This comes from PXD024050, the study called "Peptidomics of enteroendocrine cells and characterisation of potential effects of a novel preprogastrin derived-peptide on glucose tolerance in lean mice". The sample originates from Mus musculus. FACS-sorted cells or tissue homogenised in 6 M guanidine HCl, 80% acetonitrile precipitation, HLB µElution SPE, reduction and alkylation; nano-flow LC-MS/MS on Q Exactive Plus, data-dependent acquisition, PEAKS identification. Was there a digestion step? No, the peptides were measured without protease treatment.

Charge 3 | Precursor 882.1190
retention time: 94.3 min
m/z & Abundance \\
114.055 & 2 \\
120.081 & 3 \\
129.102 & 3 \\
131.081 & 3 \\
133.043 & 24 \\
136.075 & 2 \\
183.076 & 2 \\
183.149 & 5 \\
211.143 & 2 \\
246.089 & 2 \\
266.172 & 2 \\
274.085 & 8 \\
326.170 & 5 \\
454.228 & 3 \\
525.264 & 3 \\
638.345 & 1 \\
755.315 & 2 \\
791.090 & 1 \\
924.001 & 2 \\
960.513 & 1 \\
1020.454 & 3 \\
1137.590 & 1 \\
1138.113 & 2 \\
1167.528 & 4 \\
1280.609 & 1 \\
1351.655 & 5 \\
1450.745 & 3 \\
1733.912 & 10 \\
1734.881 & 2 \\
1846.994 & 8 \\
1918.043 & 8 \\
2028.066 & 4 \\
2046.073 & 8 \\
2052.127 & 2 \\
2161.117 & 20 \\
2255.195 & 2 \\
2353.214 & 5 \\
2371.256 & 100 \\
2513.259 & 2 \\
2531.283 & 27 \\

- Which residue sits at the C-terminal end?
  The residue is aspartate (D).

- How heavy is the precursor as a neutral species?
  It is 2643.335 Da, since (m/z − 1.00728) × 3 gives that value.

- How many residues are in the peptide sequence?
  Residues: 24.

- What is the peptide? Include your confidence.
  (ac)-AC(cam)PLDQAIGLLVAIFHKYSGKEGD - 99%

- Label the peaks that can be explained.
  114.055 -> b1, 120.081 -> imm. F, 133.043 -> imm. C(cam), 136.075 -> imm. Y, 183.149 -> int(PL-CO), 211.143 -> int(PL), 246.089 -> a2, 274.085 -> b2, 326.170 -> int(PLD), 454.228 -> int(PLDQ), 525.264 -> int(PLDQA), 638.345 -> int(PLDQAI), 755.315 -> y7, 791.090 -> y22+++, 924.001 -> y17++, 1020.454 -> y9, 1137.590 -> y21++, 1167.528 -> y10, 1280.609 -> y11, 1351.655 -> y12, 1450.745 -> y13, 1733.912 -> y16, 1846.994 -> y17, 1918.043 -> y18, 2028.066 -> y19-H2O, 2046.073 -> y19, 2161.117 -> y20, 2353.214 -> y22-H2O, 2371.256 -> y22, 2513.259 -> y23-H2O, 2531.283 -> y23